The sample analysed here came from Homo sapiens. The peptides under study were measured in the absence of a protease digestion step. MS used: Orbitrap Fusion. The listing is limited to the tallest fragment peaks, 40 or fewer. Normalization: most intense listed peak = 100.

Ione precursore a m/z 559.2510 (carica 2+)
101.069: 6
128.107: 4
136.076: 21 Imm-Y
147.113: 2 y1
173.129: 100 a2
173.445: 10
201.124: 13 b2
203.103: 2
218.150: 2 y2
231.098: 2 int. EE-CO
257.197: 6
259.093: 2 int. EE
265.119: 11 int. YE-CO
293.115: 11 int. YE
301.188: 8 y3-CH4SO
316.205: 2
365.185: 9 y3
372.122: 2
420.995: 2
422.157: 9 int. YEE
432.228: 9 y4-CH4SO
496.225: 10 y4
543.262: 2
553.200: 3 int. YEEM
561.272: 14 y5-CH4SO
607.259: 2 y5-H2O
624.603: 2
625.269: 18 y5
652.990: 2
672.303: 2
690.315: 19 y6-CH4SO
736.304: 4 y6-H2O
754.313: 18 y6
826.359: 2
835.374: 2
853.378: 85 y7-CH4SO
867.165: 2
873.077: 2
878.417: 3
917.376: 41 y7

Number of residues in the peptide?
The peptide is 9 residues long.

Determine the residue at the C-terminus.
K = lysine.

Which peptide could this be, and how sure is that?
TVYEEMM[Oxidation]AK (prob. 98%)